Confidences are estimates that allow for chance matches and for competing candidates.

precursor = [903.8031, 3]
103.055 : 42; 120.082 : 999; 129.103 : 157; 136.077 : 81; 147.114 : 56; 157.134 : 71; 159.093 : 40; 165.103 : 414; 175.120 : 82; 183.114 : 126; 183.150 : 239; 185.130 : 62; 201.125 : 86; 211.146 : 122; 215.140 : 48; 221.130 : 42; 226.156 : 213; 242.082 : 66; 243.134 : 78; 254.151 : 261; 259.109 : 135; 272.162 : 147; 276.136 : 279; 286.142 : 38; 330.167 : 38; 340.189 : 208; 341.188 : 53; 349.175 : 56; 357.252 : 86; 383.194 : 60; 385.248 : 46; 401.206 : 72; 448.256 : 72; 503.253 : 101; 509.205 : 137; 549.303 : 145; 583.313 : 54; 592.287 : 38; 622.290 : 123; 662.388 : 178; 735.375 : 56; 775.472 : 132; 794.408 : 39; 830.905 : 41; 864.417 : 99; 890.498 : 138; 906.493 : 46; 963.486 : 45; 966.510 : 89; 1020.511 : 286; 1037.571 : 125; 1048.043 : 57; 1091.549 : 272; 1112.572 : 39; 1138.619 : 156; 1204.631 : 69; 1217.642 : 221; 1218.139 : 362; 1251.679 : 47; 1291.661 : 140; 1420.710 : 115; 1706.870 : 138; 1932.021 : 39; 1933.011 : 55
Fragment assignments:
y1: 175.120
y4: 448.256
y5: 549.303
y6: 662.388
y7: 775.472
y8: 890.498
y9: 1037.571
y10: 1138.619
y15: 1706.870
y17: 1932.021
y17^2: 966.510
y18^2: 1048.043
y19^2: 1112.572
y21^2: 1217.642
b2: 276.136
b2-NH3: 259.109
internal PIE: 340.189
internal PIEY: 503.253
imm. F: 120.082
imm. Y: 136.077
y21^2 13C: 1218.139
y17 13C: 1933.011
Top candidate: FQPIEYPKPDNELTFDILTSVSR (confidence 0.99)
Modified residues: none; Formula: C124H189N29O39; Precursor error: +6.5 ppm; Explained intensity: 47%; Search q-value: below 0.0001; Protein: Electron transfer flavoprotein-ubiquinone oxidoreductase (CAALFM_C501960CA, A0A1D8PNB3); Protein's organism: Candida albicans

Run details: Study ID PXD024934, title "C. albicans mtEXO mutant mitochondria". The sample under study is from Candida albicans. Recorded for this sample: material: isolated mitochondria; extract: FASP trypsin digest. The proteins were cleaved with trypsin. Acquisition details: instrument LTQ Orbitrap Elite, fragmentation HCD.